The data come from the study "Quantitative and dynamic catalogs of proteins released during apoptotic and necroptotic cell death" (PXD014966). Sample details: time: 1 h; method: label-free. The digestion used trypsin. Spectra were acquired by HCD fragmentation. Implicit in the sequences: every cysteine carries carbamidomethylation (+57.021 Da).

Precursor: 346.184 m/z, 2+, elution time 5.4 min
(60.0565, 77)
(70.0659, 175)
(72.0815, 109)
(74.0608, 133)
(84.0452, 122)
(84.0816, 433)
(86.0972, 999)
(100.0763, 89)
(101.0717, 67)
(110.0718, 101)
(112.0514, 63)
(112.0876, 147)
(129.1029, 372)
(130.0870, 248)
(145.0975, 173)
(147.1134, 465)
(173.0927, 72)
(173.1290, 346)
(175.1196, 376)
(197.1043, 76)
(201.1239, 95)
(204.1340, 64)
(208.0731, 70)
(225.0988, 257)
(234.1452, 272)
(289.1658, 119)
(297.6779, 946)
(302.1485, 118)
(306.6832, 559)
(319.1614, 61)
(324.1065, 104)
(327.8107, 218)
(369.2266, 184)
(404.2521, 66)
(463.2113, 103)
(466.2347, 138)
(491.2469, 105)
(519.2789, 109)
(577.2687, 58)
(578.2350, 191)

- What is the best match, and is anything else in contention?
  ATDAVSK
Chance of being right: 95%
Lower-ranked matches: none

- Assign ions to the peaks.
  Imm-V at 72.0815; Imm-T at 74.0608; Imm-K-NH3 at 84.0816; y1-H2O at 129.1029; y1-NH3 at 130.0870; a2 at 145.0975; y1 at 147.1134; b2 at 173.0927; y2 at 234.1452; y4 at 404.2521; y5 at 519.2789

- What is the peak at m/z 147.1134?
  m/z 147.1134 is identified as y1, representing the last residue (K), charge 1+.

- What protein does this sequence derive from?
  Sorting nexin-1 (SNX1, Q13596), residues 291 to 297.

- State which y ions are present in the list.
  y1, y2, y4 and y5.